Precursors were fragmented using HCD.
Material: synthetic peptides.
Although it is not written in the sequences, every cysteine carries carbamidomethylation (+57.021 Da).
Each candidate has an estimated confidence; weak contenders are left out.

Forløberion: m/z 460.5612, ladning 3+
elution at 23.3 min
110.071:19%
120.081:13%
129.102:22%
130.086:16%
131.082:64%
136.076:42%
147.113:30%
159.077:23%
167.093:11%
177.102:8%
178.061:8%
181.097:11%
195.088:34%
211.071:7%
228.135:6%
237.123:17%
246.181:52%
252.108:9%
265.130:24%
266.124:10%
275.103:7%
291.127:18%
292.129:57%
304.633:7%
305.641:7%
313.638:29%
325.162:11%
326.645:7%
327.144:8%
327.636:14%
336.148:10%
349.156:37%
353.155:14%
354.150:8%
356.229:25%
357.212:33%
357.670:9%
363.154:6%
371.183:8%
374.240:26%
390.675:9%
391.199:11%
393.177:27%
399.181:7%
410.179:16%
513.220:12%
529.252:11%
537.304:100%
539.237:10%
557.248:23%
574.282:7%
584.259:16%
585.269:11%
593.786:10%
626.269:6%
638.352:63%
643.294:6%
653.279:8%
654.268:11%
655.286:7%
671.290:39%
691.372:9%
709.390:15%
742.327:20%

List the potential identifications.
SAGHGFNATYQVK - high, 99%

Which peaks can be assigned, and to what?
147.11,y_1
246.18,y_2
374.24,y_3
537.30,y_4
638.35,y_5
709.39,y_6
159.08,b_2
353.16,b_4
410.18,b_5
557.25,b_6
671.29,b_7
336.15,b_7++
742.33,b_8
129.10,y_1-H2O
130.09,y_1-NH3
356.23,y_3-H2O
357.21,y_3-NH3
691.37,y_6-H2O
574.28,y_10-NH3++
539.24,b_6-H2O
653.28,b_7-H2O
654.27,b_7-NH3
327.14,b_7-H2O++
327.64,b_7-NH3++
363.15,b_8-NH3++
131.08,a_2
325.16,a_4
529.25,a_6
643.29,a_7
167.09,GH-CO internal
195.09,GH internal
228.14,QV internal
252.11,GHG internal
266.12,AGH internal
292.13,YQ internal
391.20,YQV internal
393.18,TYQ internal
110.07,imm H
120.08,imm F
136.08,imm Y

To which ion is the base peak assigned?
m/z 537.304 is assigned as y_4, that is, the last 4 residues (YQVK), charge 1+.